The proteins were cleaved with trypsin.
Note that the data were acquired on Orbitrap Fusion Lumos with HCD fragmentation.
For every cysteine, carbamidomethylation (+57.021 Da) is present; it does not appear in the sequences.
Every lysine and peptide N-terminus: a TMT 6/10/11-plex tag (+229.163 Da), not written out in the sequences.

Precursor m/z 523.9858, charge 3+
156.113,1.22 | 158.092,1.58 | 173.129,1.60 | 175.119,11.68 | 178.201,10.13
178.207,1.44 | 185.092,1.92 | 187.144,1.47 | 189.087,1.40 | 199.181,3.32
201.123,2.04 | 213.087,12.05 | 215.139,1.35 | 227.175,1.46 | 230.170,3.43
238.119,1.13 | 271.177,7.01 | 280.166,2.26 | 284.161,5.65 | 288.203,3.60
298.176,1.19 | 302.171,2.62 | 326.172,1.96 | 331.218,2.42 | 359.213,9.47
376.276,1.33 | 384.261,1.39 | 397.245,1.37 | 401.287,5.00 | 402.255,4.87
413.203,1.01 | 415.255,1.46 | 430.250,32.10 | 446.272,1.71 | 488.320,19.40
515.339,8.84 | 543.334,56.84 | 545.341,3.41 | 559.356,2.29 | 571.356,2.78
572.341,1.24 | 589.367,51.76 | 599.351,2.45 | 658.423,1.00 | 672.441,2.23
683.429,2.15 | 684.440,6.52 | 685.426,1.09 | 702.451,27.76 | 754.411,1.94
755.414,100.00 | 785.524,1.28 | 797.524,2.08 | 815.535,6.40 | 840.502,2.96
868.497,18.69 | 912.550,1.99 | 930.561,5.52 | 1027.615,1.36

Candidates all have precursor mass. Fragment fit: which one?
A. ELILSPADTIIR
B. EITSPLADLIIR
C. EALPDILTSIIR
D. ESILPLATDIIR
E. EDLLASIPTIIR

(C)
Matched fragment ions of the b and y series: 4 for A, 4 for B, 14 for C, 4 for D and 4 for E.

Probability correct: 99%
Peak assignments:
158.092 → y1-NH3
173.129 → int(SI-CO)
175.119 → y1
185.092 → int(PD-CO)
187.144 → int(LT-CO)
189.087 → int(TS)
199.181 → int(IL-CO)
201.123 → int(SI)
213.087 → int(PD)
215.139 → int(LT)
227.175 → int(IL)
230.170 → intact tag
271.177 → y2-NH3
284.161 → int(LTS-H2O)
288.203 → y2
302.171 → int(LTS)
326.172 → int(LPD)
331.218 → a1
359.213 → b1
384.261 → y3-NH3
401.287 → y3
402.255 → a2
415.255 → int(ILTS)
430.250 → b2
488.320 → y4
515.339 → a3
543.334 → b3
571.356 → y5-H2O
572.341 → y5-NH3
589.367 → y5
684.440 → y6-H2O
685.426 → y6-NH3
702.451 → y6
755.414 → b5
797.524 → y7-H2O
815.535 → y7
840.502 → a6
868.497 → b6
912.550 → y8-H2O
930.561 → y8
1027.615 → y9